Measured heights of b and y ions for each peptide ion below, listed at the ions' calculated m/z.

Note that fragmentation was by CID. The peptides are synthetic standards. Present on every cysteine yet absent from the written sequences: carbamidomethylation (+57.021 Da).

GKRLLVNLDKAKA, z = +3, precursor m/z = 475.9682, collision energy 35
209.14: 11 y(4)(2+),
218.15: 11 y(2),
228.16: 11 b(4)(2+),
284.70: 11 b(5)(2+),
289.19: 17 y(3),
323.20: 11 y(6)(2+),
334.23: 67 b(6)(2+),
342.22: 11 b(3),
380.22: 28 y(7)(2+),
391.26: 39 b(7)(2+),
417.28: 50 y(4),
429.76: 17 y(8)(2+),
447.80: 89 b(8)(2+),
455.31: 28 b(4),
505.31: 44 b(9)(2+),
532.31: 72 y(5),
542.84: 11 y(10)(2+),
568.39: 39 b(5),
569.36: 44 b(10)(2+),
604.88: 89 b(11)(2+),
620.89: 33 y(11)(2+),
645.39: 44 y(6),
667.46: 61 b(6),
668.92: 100 b(12)(2+),
759.44: 44 y(7),
781.50: 17 b(7),
1009.62: 11 b(9)

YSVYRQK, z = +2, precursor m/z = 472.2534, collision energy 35
147.11: 5 y(1),
251.10: 31 b(2),
275.17: 3 y(2),
297.67: 4 y(4)(2+),
347.21: 76 y(5)(2+),
350.17: 4 b(3),
390.72: 87 y(6)(2+),
399.20: 2 b(6)(2+),
431.27: 25 y(3),
594.34: 100 y(4),
669.34: 12 b(5),
693.40: 81 y(5),
780.44: 28 y(6),
797.39: 18 b(6)

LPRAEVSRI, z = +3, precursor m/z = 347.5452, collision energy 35
284.17: 3 b(5)(2+),
333.70: 1 b(6)(2+),
375.24: 4 y(3),
415.75: 4 y(7)(2+),
455.27: 1 b(8)(2+),
464.27: 100 y(8)(2+),
474.30: 2 y(4)

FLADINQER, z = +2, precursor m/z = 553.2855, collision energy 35
175.12: 2 y(1),
261.16: 37 b(2),
304.16: 6 y(2),
332.20: 9 b(3),
423.21: 7 y(7)(2+),
432.22: 5 y(3),
447.22: 12 b(4),
479.75: 5 y(8)(2+),
546.26: 24 y(4),
560.31: 2 b(5),
659.35: 15 y(5),
674.35: 2 b(6),
774.37: 27 y(6),
802.41: 2 b(7),
845.41: 100 y(7),
931.45: 2 b(8),
958.50: 1 y(8)

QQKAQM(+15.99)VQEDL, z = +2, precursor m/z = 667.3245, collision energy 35
247.13: 33 y(2),
257.12: 17 b(2),
376.17: 42 y(3),
479.74: 8 b(8)(2+),
504.23: 75 y(4),
544.26: 25 b(9)(2+),
584.32: 42 b(5),
601.78: 100 b(10)(2+),
603.30: 75 y(5),
731.35: 25 b(6),
750.33: 17 y(6),
830.42: 25 b(7),
878.39: 17 y(7),
949.43: 17 y(8),
958.48: 25 b(8),
1077.52: 17 y(9)

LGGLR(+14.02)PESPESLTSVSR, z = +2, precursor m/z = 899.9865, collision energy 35
262.15: 1 y(2),
341.22: 4 b(4),
361.22: 2 y(3),
448.25: 4 y(4),
511.34: 18 b(5),
525.78: 1 b(10)(2+),
531.77: 5 y(10)(2+),
549.30: 6 y(5),
569.30: 7 b(11)(2+),
596.30: 2 y(11)(2+),
608.39: 5 b(6),
625.84: 4 b(12)(2+),
644.82: 6 y(12)(2+),
662.38: 3 y(6),
676.36: 5 b(13)(2+),
719.88: 4 b(14)(2+),
729.88: 9 y(13)(2+),
737.43: 66 b(7),
749.42: 52 y(7),
769.41: 1 b(15)(2+),
786.42: 4 y(14)(2+),
812.93: 2 b(16)(2+),
814.93: 10 y(15)(2+),
824.46: 8 b(8),
843.44: 5 y(16)(2+),
878.46: 37 y(8),
921.52: 1 b(9),
975.51: 27 y(9),
1050.56: 37 b(10),
1062.54: 89 y(10),
1137.59: 5 b(11),
1191.59: 3 y(11),
1250.67: 11 b(12),
1288.64: 100 y(12),
1351.72: 7 b(13),
1438.75: 5 b(14),
1537.82: 6 b(15),
1624.85: 8 b(16)

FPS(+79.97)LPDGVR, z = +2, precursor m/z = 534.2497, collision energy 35
175.12: 7 y(1),
245.13: 21 b(2),
272.15: 12 y(5)(2+),
274.19: 1 y(2),
328.69: 4 y(6)(2+),
331.21: 27 y(3),
412.13: 29 b(3),
446.24: 6 y(4),
460.72: 70 y(8)(2+),
525.21: 100 b(4),
543.29: 49 y(5),
622.26: 3 b(5),
656.37: 16 y(6),
737.29: 14 b(6),
794.31: 2 b(7),
823.37: 16 y(7),
893.38: 4 b(8),
920.42: 6 y(8)

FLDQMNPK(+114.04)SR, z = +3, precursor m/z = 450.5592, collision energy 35
175.12: 4 y(1),
261.16: 18 b(2),
262.15: 13 y(2),
301.17: 38 y(4)(2+),
358.20: 10 y(5)(2+),
376.19: 7 b(3),
423.72: 8 y(6)(2+),
487.75: 2 y(7)(2+),
504.29: 14 y(3),
545.26: 100 y(8)(2+),
588.28: 2 b(9)(2+),
601.34: 33 y(4),
635.29: 11 b(5),
715.38: 6 y(5),
749.33: 3 b(6),
846.38: 3 b(7)

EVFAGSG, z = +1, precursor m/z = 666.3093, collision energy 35
220.09: 2 y(3),
229.12: 6 b(2),
291.13: 8 y(4),
376.19: 20 b(3),
438.20: 64 y(5),
447.22: 36 b(4),
504.25: 44 b(5),
591.28: 100 b(6)